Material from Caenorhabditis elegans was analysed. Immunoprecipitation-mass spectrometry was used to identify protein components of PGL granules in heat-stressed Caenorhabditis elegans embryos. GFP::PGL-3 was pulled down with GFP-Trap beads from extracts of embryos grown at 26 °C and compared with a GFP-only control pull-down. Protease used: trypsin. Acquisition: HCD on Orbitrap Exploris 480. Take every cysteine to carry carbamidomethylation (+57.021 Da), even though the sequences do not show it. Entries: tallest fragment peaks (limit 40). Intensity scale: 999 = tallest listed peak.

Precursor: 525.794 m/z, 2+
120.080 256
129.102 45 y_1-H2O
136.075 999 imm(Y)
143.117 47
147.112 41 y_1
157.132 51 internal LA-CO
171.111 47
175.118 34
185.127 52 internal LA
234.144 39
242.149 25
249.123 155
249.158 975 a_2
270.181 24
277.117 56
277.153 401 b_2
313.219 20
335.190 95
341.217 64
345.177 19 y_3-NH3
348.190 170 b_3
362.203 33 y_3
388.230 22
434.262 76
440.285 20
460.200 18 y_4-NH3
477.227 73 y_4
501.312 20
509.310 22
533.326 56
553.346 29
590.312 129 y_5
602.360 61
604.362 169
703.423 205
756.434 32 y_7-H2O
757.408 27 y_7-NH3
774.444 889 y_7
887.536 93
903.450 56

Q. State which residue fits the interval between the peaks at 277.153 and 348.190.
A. The spacing of 71.037 matches alanine (A), whose residue mass is 71.037.

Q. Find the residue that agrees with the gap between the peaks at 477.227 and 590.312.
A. The peaks are 113.085 apart, matching leucine or isoleucine (L/I) with residue mass 113.084.

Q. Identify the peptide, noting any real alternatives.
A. YLAIIDNTK
Reliability: confident, 99%

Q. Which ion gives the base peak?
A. The identity of the m/z 136.075 peak is imm(Y): the immonium ion of tyrosine.

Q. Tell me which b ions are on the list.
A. b2 and b3.

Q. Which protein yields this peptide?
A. Signal recognition particle subunit SRP68 (srpa-68, Q20822), residues 360 to 368.